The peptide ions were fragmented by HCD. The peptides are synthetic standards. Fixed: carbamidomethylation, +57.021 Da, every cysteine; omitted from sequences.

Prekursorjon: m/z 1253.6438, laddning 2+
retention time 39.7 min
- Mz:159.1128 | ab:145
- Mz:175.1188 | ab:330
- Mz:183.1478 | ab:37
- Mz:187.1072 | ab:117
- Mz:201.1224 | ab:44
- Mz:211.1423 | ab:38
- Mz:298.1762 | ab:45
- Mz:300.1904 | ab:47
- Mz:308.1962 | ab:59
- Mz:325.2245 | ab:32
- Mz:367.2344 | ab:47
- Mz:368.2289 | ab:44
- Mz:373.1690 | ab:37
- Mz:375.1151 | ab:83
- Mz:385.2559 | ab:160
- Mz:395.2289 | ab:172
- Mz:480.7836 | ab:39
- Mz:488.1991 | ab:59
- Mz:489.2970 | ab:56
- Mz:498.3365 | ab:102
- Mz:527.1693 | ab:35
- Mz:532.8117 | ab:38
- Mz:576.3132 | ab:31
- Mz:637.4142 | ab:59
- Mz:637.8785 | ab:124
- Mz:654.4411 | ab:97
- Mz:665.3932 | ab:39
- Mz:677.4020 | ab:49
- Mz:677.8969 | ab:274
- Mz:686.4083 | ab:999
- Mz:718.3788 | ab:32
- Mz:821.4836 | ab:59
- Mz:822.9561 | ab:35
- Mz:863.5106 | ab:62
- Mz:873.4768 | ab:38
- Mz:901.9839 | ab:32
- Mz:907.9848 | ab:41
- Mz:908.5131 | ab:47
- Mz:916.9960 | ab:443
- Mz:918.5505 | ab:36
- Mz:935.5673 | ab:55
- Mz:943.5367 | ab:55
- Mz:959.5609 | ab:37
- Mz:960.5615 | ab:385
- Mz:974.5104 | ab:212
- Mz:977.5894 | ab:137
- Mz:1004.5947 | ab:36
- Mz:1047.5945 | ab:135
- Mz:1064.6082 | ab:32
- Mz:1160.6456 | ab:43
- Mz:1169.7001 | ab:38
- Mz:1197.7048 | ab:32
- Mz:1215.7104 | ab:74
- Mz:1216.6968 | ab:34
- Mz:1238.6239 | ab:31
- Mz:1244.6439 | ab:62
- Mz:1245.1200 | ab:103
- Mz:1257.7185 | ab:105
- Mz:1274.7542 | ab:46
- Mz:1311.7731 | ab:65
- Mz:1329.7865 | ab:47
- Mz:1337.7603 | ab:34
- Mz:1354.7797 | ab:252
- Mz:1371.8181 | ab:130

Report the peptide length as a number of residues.
24 residues.

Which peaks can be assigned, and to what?
175.1188 [y(1) +R] | 385.2559 [y(3) +PI] | 498.3365 [y(4) +L] | 654.4411 [y(5) +R] | 977.5894 [y(8) +PPE] | 1274.7542 [y(11) +PLS] | 1371.8181 [y(12) +P] | 686.4083 [y(12)^2] | 822.9561 [y(15)^2 +GSE] | 873.4768 [y(16)^2 +T] | 916.9960 [y(17)^2 +S] | 974.5104 [y(18)^2 +D] | 187.1072 [b(2) +SV] | 300.1904 [b(3) +L] | 368.2289 [y(3)-NH3] | 637.4142 [y(5)-NH3] | 863.5106 [y(7)-NH3] | 960.5615 [y(8)-NH3] | 1047.5945 [y(9)-NH3] | 1257.7185 [y(11)-NH3] | 1354.7797 [y(12)-NH3] | 677.4020 [y(12)-H2O^2] | 677.8969 [y(12)-NH3^2] | 907.9848 [y(17)-H2O^2] | 159.1128 [a(2)] | 1244.6439 [prec-H2O^2] | 1245.1200 [prec-NH3^2] | 183.1478 [internal PL-CO] | 201.1224 [internal LS] | 211.1423 [internal PL] | 298.1762 [internal PLS] | 308.1962 [internal PPL] | 373.1690 [internal LSGD] | 375.1151 [internal SGDD] | 395.2289 [internal PPLS]

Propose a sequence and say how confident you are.
  SVLSGDDSTGSEPPLSPPERLPIR (confidence 99%)

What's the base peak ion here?
m/z 686.4083 is y(12)^2: the last 12 residues (PPLSPPERLPIR), charge 2+.

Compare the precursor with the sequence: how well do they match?
Referenced to the computed m/z of 1253.6428, the error is +0.8 ppm.

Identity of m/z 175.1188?
m/z 175.1188 is y(1): the last residue (R), charge 1+.

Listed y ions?
y1, y3, y4, y5, y8, y11, y12, y15, y16, y17 and y18.